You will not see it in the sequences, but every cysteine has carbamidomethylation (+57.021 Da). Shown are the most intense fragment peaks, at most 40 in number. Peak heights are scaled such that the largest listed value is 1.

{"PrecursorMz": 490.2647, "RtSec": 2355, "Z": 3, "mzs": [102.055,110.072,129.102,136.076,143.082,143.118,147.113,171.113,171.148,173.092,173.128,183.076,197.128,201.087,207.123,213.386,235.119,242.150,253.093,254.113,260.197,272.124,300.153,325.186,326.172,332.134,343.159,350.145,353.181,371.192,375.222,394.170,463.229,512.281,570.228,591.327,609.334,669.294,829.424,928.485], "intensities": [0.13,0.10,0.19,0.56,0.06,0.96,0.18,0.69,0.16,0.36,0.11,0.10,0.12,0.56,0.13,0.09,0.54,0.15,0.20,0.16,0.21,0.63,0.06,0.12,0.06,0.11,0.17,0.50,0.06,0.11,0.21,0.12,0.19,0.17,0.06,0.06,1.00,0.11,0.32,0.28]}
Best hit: VAEAAVVGYPHDLK
P(correct): 0.99
PTMs: none | Chemical formula: C67H105N17O20 | Precursor mass error: +0.1 ppm | Share of listed intensity explained: 90% | Bonds covered: 10 of 13 | Neutral mass: 1467.772 Da
Fragment assignments:
y5 609.334
a2 143.118
b2 171.113
internal AEA 272.124
Y immonium 136.076
internal AE 201.087
internal PH 235.119
internal PHD 350.145
internal AE-CO 173.092
y7 829.424
y8 928.485
y2 260.197
y3 375.222
internal HD 253.093
y1-H2O 129.102
internal PHDL 463.229
y1 147.113
y4 512.281
internal AEAA 343.159
internal AEA-H2O 254.113
internal AAV 242.150
internal PH-CO 207.123
E immonium 102.055
b4 371.192
internal AE-H2O 183.076
H immonium 110.072
b4-H2O 353.181
b3 300.153
internal AA 143.082
y5-H2O 591.327

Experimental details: The sample is from Hyphomicrobium sp. MC8b. Differential label-free shotgun proteomics of the unsequenced dichloromethane-degrading bacterium Hyphomicrobium sp. MC8b grown with dichloromethane or methanol as sole carbon source (five biological replicates each in the study), searched against a pan-proteome database of 13 Hyphomicrobium genomes. The aim was to identify proteins needed for dichloromethane degradation, notably the DcmA dehalogenase. The proteins were cleaved with trypsin. The instrument was Q Exactive HF.